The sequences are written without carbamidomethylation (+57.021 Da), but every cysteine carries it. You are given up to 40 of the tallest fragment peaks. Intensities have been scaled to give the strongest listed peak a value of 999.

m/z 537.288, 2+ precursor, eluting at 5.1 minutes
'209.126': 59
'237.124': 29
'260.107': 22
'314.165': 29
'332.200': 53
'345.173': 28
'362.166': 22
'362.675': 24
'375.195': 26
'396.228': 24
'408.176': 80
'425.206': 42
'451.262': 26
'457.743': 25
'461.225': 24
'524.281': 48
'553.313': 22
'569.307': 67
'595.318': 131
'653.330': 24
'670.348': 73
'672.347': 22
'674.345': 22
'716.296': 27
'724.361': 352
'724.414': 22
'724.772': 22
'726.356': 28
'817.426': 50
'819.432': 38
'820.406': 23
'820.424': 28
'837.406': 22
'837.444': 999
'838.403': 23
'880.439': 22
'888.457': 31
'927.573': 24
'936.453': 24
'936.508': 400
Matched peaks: 524.281 = y4, 595.318 = y5 +A, 724.361 = y6 +E, 837.444 = y7 +I, 936.508 = y8 +V, 819.432 = y7-H2O, 820.424 = y7-NH3
Top hit: HVIEAVYSR
ID confidence: confident
Other candidates: none close
Modifications: none | Source protein: Protein phosphatase 1B (Ppm1b, P36993) | Precursor neutral mass: 1072.561 Da | Residues the ladder does not order: V6-R9

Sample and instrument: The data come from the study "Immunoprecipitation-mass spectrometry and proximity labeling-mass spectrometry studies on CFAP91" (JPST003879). Sample from Mus musculus. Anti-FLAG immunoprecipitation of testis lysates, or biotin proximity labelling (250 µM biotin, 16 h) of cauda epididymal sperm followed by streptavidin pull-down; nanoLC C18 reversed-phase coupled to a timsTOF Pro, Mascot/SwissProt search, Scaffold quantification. Sample details: method: nanoLC-MS/MS, timsTOF Pro. Proteins were subjected to digestion with trypsin.